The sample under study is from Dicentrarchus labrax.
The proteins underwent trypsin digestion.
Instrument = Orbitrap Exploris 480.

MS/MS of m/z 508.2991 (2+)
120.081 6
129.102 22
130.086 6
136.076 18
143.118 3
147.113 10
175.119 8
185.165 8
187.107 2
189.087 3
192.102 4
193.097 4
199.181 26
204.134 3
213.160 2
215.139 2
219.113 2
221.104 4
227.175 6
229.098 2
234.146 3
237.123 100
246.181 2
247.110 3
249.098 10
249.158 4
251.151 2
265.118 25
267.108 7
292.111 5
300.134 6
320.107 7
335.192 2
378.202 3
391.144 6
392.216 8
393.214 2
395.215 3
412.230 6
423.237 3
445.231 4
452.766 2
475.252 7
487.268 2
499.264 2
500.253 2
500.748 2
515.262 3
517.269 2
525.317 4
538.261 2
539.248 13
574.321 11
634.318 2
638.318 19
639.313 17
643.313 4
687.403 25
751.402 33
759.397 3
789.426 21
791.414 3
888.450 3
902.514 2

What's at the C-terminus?
K (lysine).

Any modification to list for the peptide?
No.

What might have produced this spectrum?
LITYLHQK
Certainty: 0.95

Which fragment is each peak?
129.102,y1-H2O
130.086,y1-NH3
136.076,immonium Y
147.113,y1
199.181,a2
227.175,b2
395.215,y6^2
412.230,y3
525.317,y4
789.426,y6
902.514,y7
Apparently also in the isolation window: TYLVM(ox)GTSK/2 at m/z 508.26, with y2 234.146, b2 265.118, y3 335.192, b3 378.202, y4 392.216, y5 539.248, y6 638.318, y7 751.402